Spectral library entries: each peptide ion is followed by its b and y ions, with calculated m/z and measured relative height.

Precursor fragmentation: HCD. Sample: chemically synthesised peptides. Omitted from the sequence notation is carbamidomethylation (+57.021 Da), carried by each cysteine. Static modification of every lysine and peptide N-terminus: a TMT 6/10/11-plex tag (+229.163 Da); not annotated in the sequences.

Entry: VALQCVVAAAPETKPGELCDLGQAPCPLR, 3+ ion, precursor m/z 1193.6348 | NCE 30
329.2386=375 <b1>; 400.2757=375 <b2>; 513.3598=375 <b3>; 641.4184=375 <b4>; 801.4490=250 <b5>; 900.5175=375 <b6>; 949.0527=999 <b14^2>; 999.5859=375 <b7>;
1011.5404=624 <y9>; 1070.6229=375 <b8>; 1071.0559=250 <y17^2>; 1090.6111=125 <b17^2>; 1141.6600=375 <b9>; 1184.1035=749 <y19^2>; 1212.6971=500 <b10>; 1219.6221=250 <y20^2>;
1255.1406=250 <y21^2>; 1284.6819=375 <b20^2>; 1290.6592=250 <y22^2>; 1340.1935=250 <y23^2>; 1341.2240=250 <b21^2>; 1399.6820=125 <y12>; 1469.7429=250 <y25^2>; 1682.7988=500 <y15>

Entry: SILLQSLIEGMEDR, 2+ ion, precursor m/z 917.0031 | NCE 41
175.1190=899 <y1>; 290.1459=360 <y2>; 317.2022=999 <b1>; 419.1885=40 <y3>; 430.2863=859 <b2>; 543.3704=929 <b3>; 550.2289=50 <y4>; 607.2504=549 <y5>;
656.4544=440 <b4>; 736.2930=110 <y6>; 784.5130=270 <b5>; 849.3771=80 <y7>; 871.5450=270 <b6>; 962.4612=100 <y8>; 984.6291=110 <b7>; 1049.4932=170 <y9>;
1097.7131=20 <b8>; 1177.5518=140 <y10>; 1226.7557=20 <b9>; 1290.6359=190 <y11>; 1403.7198=160 <y12>; 1516.8040=50 <y13>

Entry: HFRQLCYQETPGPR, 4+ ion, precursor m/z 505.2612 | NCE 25
175.1190=60 <y1>; 213.6266=220 <y4^2>; 264.1505=30 <y5^2>; 272.1717=20 <y2>; 329.1932=80 <y3>; 357.8622=40 <b6^3>; 367.2291=10 <b1>; 399.7322=10 <b4^2>;
426.2459=999 <y4>; 454.9028=150 <b8^3>; 456.2743=50 <b5^2>; 497.9170=100 <b9^3>; 527.2936=150 <y5>; 531.5995=110 <b10^3>; 536.2896=330 <b6^2>; 615.3085=20 <b13^3>;
617.8213=310 <b7^2>; 656.3362=170 <y6>; 681.8506=360 <b8^2>; 746.3718=569 <b9^2>; 784.3948=20 <y7>; 796.8957=100 <b10^2>